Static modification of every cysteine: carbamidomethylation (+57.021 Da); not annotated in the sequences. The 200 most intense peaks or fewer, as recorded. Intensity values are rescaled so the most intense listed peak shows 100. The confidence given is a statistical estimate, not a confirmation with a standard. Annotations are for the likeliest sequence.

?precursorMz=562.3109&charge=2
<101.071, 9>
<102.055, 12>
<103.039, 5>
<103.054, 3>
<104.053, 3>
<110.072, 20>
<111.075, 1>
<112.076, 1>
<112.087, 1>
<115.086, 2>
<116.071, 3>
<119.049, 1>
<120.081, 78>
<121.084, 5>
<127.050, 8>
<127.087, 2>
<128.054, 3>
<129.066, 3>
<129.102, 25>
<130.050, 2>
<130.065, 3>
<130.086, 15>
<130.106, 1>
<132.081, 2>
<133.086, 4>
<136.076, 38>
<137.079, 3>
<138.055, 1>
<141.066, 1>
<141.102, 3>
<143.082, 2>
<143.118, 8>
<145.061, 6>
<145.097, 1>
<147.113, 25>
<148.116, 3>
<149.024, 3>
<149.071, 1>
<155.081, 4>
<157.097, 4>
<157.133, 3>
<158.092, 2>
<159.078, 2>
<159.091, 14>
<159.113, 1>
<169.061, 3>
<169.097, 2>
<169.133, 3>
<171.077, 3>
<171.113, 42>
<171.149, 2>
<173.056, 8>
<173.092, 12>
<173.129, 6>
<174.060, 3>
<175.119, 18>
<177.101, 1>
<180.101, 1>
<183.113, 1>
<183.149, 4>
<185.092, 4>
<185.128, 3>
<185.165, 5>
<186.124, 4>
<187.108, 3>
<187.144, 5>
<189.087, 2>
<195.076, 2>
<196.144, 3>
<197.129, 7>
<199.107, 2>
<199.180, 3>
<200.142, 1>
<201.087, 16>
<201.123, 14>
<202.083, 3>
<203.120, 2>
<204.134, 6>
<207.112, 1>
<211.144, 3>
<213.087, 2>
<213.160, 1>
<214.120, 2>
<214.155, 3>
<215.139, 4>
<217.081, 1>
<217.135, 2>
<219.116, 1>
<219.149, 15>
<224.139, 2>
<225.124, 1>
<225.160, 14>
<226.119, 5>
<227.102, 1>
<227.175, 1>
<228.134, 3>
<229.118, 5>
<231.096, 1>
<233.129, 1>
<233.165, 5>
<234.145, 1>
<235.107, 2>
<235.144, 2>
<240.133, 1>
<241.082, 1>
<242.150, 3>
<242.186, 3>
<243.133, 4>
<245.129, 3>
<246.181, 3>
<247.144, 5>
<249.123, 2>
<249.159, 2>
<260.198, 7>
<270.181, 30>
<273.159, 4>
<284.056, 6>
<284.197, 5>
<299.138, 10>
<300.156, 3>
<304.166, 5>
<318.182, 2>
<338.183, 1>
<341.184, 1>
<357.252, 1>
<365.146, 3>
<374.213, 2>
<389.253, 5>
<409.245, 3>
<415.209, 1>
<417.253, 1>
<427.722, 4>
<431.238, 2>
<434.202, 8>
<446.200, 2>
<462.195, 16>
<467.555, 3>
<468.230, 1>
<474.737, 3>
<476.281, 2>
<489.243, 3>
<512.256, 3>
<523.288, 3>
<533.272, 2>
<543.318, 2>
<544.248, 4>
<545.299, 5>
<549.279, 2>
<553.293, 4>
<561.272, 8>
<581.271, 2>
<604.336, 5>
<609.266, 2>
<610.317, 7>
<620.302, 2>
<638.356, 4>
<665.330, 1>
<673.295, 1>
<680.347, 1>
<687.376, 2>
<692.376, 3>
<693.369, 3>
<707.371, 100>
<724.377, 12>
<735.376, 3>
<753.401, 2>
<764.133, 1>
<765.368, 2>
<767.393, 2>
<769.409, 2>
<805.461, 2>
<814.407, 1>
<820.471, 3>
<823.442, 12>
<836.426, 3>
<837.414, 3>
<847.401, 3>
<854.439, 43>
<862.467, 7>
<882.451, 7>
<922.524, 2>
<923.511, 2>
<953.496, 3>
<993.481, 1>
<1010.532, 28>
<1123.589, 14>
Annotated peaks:
ion	m/z
F immonium	120.081
F immonium iso1	121.084
y1-H2O	129.102
y1-NH3	130.086
Y immonium	136.076
Y immonium iso1	137.079
a2	143.118
y1	147.113
y1 iso1	148.116
internal GV	157.097
b2	171.113
internal PS	185.092
internal SN	202.083
internal FP-CO	217.135
internal VF-CO	219.149
a3	242.186
internal FP	245.129
y2	246.181
internal VF	247.144
b3	270.181
internal GVF	304.166
internal SNY	365.146
a4	389.253
y3	409.245
b4	417.253
y7^2	427.722
internal FPSN	446.200
internal PSNY	462.195
y4	523.288
y5	610.317
y6	707.371
y7-H2O	836.426
y7-NH3	837.414
y7	854.439
y9	1010.532
Best hit: IGVFPSNYVK, firm, 99%
Monoisotopic mass: 1122.6073 Da
Error: -0.1 ppm
Matched intensity: 49%
Cleavages seen: 9 of 9
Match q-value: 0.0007
Source protein: Intersectin-1 (itsn1, A0A8M2BIP7)
Location: 1075-1084
Species: Danio rerio
Measured neutral mass: 1122.607 Da

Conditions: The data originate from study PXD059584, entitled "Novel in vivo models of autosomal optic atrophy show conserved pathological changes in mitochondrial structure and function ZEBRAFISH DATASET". Organism of origin: Danio rerio. Protease used: trypsin. Mass spectrometer: Q Exactive. Processing: isotope clusters collapsed and converted to charge 1; other peaks left as measured.